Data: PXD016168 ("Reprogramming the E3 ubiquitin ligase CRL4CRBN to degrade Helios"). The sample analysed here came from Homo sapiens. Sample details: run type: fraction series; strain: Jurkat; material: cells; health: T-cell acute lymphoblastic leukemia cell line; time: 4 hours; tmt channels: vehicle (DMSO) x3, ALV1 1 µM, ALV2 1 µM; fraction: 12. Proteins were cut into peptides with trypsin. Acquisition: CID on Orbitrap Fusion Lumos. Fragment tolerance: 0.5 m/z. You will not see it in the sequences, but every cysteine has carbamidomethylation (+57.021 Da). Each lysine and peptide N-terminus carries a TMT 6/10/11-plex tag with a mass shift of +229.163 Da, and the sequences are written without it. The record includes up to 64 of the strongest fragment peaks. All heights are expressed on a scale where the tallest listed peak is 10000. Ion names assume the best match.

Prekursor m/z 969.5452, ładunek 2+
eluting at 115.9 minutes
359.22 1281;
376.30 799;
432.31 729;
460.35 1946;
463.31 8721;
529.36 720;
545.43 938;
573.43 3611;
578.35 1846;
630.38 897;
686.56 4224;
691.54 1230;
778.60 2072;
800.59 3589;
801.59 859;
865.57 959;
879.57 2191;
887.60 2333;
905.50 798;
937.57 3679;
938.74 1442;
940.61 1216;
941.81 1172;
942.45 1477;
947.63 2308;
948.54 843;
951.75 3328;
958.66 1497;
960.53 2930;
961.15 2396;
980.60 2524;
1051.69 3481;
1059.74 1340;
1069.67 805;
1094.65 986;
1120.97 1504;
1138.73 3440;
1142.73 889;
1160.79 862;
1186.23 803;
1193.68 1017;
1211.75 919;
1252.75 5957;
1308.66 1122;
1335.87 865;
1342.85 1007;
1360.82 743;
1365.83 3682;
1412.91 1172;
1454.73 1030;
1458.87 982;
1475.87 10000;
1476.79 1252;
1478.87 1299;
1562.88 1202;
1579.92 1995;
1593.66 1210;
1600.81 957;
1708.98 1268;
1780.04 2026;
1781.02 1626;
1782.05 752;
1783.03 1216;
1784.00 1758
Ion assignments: b1 = 359.22; y1 = 376.30; a2 = 432.31; b2 = 460.35; y2 = 463.31; a3 = 545.43; b3 = 573.43; y3 = 578.35; b4 = 686.56; y4 = 691.54; y5 = 778.60; b5 = 800.59; b5 isotope = 801.59; y6 = 879.57; b6 = 887.60; b7-H2O = 940.61; b7 = 958.66; parent-H2O++ = 960.53; y7 = 980.60; y8 = 1051.69; b8 = 1059.74; y9 = 1138.73; b9-H2O = 1142.73; b9 = 1160.79; y10 = 1252.75; b11-H2O = 1342.85; b11 = 1360.82; y11 = 1365.83; b12-NH3 = 1458.87; b12 = 1475.87; b12 isotope = 1476.79; y12 = 1478.87; b13 = 1562.88; y13 = 1579.92
Ranking:
* ETLLNSATTSLN[+0.9840]SK, probability 99%
PTMs: deamidation on N12
Monoisotopic mass: 1937.0723 Da
Cleavages seen: 13 of 13
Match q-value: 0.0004
Observed mass: 1937.076 Da
Order not shown by the fragments: none